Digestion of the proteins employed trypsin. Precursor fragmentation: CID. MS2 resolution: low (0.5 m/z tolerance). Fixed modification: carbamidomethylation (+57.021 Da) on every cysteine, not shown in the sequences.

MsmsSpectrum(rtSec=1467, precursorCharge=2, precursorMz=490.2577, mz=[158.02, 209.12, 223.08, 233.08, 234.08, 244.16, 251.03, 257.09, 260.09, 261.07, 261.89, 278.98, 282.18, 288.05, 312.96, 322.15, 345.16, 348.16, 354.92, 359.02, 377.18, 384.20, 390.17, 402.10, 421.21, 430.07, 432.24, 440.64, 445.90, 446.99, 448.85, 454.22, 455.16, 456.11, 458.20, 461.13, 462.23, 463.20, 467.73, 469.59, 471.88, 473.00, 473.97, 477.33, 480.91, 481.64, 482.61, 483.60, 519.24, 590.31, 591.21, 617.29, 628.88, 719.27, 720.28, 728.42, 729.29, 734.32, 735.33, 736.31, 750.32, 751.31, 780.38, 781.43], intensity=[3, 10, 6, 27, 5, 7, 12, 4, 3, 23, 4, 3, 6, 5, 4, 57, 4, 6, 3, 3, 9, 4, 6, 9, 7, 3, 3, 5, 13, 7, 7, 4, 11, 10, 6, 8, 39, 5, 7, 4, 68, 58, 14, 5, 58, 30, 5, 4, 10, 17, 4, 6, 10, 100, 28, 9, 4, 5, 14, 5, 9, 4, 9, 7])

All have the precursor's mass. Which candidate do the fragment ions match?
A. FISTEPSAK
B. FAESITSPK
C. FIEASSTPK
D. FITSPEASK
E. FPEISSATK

Pick C, FIEASSTPK. b and y ions that find a matching peak: 5 for A, 4 for B, 11 for C, 4 for D and 1 for E.

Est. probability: 0.99
Ions assigned:
- y7, 719.27
- precursor-H2O++, 480.91
- y7 isotope, 720.28
- a2, 233.08
- b2, 261.07
- y6, 590.31
- y5, 519.24
- b4, 461.13
- y2, 244.16
- b3, 390.17
- b6-H2O, 617.29
- y6 isotope, 591.21
- y3, 345.16
- y4, 432.24